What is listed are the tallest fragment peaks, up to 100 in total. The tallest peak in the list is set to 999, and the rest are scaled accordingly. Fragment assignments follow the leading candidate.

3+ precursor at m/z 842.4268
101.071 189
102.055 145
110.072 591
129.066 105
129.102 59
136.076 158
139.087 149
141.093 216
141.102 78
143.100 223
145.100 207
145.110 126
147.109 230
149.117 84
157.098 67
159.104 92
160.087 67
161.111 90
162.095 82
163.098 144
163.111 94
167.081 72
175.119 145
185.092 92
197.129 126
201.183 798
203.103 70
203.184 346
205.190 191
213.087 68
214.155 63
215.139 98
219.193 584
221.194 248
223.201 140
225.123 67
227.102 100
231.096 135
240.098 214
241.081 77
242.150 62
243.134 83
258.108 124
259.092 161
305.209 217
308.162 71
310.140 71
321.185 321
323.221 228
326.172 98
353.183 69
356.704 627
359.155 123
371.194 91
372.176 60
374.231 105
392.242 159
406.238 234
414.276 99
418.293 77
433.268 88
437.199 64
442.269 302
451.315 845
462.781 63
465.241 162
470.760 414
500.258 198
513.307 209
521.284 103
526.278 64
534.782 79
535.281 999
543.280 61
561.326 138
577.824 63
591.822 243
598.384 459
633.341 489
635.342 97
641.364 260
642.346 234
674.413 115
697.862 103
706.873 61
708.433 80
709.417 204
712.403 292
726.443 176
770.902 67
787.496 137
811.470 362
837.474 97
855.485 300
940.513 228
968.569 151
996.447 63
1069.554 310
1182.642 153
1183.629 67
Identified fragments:
m/z 175.119: y1 +R
m/z 500.258: y4 +HST
m/z 996.447: y8
m/z 433.268: b1 +(itraq8)-Q
m/z 561.326: b2 +Q
m/z 674.413: b3 +I
m/z 787.496: b4 +L
m/z 462.781: b5++ +H
m/z 635.342: b8++ +SEE
m/z 101.071: imm(Q)
m/z 102.055: imm(E)
m/z 110.072: imm(H)
Top hit: (itraq8)-QQILHSEEFLSFFDHSTR
Confidence in the match: probable, 90%
PTMs: an iTRAQ 8-plex tag on the N-terminus
Theoretical neutral mass: 2524.2653 Da
Precursor error: -2.7 ppm
Bond coverage: 9 of 17
Protein match: Cytoplasmic dynein 1 intermediate chain 2 (DYNC1I2, Q13409)
Protein positions: 214-231
Taxon: Homo sapiens
Measured neutral mass: 2524.259 Da
Residues whose order the peaks leave open: S6-E8, F9-L10, S11-D14, H15-T17

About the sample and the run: The sample under study is from Homo sapiens. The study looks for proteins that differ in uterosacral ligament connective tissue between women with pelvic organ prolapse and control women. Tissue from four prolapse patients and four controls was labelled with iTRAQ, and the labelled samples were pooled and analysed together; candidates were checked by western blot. Experimental condition: material: uterosacral ligament connective tissue. Proteins were cut into peptides with trypsin. Spectra from Q Exactive.